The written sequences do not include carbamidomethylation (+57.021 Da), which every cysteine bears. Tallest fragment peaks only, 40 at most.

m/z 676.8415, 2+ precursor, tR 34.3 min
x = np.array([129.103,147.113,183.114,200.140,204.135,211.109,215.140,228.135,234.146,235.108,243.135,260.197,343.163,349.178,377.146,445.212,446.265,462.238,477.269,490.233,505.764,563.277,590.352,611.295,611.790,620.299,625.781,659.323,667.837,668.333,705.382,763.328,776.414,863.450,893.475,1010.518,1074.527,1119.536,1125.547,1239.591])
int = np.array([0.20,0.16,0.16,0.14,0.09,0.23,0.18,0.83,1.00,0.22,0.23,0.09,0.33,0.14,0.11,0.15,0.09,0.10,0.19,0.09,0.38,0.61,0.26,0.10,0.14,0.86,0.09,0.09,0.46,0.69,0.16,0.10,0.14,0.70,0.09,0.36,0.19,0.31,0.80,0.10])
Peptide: INN[+0.9840]FSADIKDSK
Match confidence: confident, 99%
Elemental formula: C58H93N15O22
Precursor mass error: +4.8 ppm
Cleavages seen: 10 of 11
Species: Homo sapiens
Precursor neutral mass: 1351.668 Da
Peak identities:
129.103,y1-H2O
147.113,y1
200.140,a2
211.109,b2-NH3
228.135,b2
234.146,y2
235.108,internal-FS
343.163,b3
377.146,internal-NN[+0.9840]F
462.238,a4
477.269,y4
490.233,b4
505.764,y9++
563.277,y10++
590.352,y5
611.295,y11-H2O++
611.790,y11-NH3++
620.299,y11++
667.837,prec-H2O++
668.333,prec-NH3++
705.382,y6
763.328,b7
776.414,y7
863.450,y8
1010.518,y9
1119.536,b10
1125.547,y10
1239.591,y11

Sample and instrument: Sample origin: Homo sapiens. Protease for the digest: trypsin. Fragmentation | HCD.